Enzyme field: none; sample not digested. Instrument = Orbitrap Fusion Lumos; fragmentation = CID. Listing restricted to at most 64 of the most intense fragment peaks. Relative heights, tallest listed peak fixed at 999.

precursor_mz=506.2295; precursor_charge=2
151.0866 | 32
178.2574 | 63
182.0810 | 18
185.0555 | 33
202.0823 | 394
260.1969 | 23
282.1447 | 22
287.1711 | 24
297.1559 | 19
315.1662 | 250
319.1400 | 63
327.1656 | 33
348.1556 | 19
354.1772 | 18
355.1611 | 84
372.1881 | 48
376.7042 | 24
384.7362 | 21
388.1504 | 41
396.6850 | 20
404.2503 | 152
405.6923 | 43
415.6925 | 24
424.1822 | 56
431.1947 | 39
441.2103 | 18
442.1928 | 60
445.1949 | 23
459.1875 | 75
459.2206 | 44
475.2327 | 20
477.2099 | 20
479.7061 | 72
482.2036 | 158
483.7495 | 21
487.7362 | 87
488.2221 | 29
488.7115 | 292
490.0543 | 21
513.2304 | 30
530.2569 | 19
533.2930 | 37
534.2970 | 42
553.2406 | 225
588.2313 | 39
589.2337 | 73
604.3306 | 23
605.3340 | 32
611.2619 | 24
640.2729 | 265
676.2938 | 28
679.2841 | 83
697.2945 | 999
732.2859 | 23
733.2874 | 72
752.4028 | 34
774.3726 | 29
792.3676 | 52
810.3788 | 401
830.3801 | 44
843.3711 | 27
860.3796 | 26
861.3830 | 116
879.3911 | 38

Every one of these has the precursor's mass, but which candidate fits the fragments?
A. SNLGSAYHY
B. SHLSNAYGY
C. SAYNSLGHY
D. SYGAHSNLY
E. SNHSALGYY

A, namely SNLGSAYHY. Number of matched b and y ions: 15 for A, 3 for B, 4 for C, 3 for D and 6 for E.

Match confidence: 99%
Labelled peaks: 697.2945 [y6+], 810.3788 [y7+], 202.0823 [b2+], 640.2729 [y5+], 315.1662 [b3+], 553.2406 [y4+], 482.2036 [y3+], 355.1611 [b4-NH3+], 679.2841 [y6-H2O+], 319.1400 [y2+], 442.1928 [b5-NH3+], 792.3676 [y7-H2O+], 372.1881 [b4+], 830.3801 [b8+], 459.2206 [b5+], 405.6923 [y7++], 185.0555 [b2-NH3+], 513.2304 [b6-NH3+], 676.2938 [b7-NH3+], 287.1711 [a3+], 415.6925 [b8++], 396.6850 [y7-H2O++], 530.2569 [b6+], 297.1559 [b3-H2O+], 354.1772 [b4-H2O+], 182.0810 [y1+], 441.2103 [b5-H2O+]